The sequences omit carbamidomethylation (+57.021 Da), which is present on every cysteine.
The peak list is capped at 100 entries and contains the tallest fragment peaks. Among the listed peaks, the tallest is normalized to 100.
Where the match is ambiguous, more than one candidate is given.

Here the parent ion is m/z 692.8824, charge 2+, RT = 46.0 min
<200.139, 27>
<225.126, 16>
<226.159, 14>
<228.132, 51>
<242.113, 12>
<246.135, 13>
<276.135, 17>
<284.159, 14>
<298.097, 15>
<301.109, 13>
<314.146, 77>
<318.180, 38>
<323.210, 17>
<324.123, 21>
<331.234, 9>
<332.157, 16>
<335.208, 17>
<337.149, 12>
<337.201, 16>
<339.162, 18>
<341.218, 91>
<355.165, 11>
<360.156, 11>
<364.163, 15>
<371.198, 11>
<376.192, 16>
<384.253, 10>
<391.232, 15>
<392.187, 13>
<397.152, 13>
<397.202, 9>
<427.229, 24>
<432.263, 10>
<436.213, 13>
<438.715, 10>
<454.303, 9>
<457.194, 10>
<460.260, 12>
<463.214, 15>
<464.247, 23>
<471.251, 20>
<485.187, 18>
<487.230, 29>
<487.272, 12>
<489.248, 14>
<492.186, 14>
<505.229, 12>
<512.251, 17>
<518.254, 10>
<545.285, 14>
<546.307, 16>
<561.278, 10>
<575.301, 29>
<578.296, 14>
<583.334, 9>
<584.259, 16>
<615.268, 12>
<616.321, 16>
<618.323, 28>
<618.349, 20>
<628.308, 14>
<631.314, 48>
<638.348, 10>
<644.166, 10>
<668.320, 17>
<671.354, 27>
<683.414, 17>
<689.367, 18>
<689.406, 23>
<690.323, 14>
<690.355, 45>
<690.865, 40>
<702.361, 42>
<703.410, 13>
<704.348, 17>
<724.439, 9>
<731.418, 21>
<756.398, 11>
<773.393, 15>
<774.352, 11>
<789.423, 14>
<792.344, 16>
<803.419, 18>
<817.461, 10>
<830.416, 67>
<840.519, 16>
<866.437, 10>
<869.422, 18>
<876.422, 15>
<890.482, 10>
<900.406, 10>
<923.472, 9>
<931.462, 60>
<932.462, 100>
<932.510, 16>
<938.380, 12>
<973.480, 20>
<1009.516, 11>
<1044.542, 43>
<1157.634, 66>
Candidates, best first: {"NILITGAAGFIASH": "99%"}
Theoretical neutral mass: 1383.7510 Da
Bonds covered: 9 of 13
Precursor neutral mass: 1383.750 Da
Stretches of unproven order: N1-I2, G9-F10, A12-H14
Peak identities: a2 at 200.139; b2 at 228.132; int AGF at 276.135; y3 at 314.146; int GFI at 318.180; b3-H2O at 323.210; b3 at 341.218; y4 at 427.229; b4 at 454.303; y6 at 631.314; b7 at 683.414; y7 at 702.361; y8 at 773.393; y9 at 830.416; y10 at 931.462; y11 at 1044.542; y12 at 1157.634

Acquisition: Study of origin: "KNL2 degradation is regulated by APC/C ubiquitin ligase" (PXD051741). Taxon: Arabidopsis thaliana. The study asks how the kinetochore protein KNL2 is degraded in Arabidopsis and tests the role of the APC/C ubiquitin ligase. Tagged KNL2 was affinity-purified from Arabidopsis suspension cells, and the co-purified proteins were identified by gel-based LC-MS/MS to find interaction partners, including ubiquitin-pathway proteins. Recorded for this sample: extract: IgG bead affinity purification, in-gel tryptic digest. Protease used: trypsin. Source instrument: maXis.